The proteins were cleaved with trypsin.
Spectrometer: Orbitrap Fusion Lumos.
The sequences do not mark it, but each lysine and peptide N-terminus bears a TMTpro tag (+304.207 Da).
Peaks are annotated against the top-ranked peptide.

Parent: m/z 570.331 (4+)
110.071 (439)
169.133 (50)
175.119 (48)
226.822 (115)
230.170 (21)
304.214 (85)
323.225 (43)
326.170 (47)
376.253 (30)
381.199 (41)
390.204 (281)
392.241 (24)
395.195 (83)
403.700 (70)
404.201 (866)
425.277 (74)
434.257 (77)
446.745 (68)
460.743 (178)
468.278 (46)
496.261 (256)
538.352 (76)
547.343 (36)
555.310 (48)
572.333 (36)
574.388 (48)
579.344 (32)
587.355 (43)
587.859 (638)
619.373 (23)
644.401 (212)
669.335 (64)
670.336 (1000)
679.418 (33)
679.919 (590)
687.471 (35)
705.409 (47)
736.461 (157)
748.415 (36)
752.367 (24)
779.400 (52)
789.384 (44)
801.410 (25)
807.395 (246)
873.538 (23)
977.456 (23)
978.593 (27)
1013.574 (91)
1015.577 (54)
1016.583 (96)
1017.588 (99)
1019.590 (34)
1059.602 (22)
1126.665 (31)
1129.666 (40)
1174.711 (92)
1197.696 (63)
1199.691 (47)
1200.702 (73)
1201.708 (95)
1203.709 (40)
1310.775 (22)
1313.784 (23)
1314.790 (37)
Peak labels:
175.12,y1 +R
304.21,y2++ +K
736.46,y3 +E
425.28,y4++ +I
978.59,y5 +E
1174.71,y7 +PV
587.86,y7++
392.24,y7+++
644.40,y8++ +L
679.92,y9++ +A
468.28,b1 +Y
555.31,b2 +S
670.34,b3 +D
807.40,b4 +H
404.20,b4++
460.74,b5++ +I
496.26,b6++ +A
579.34,y7-NH3++
789.38,b4-H2O
395.20,b4-H2O++
779.40,a4
326.17,int(PVE)
110.07,imm. H
ID: YSDHIALPVEIEKR
Confidence: near certain, 99%
Modifications: only the fixed ones
Calculated monoisotopic mass: 2277.2978 Da
Intensity explained: 70%
Bond coverage: 12 of 13
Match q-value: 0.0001
Order not fixed by the main ion series: P8-V9
Likely also present: AVVLADEGISK/3 at m/z 570.68, with y2 538.35, b3 574.39, b4 687.47, b6 873.54, b8 1059.60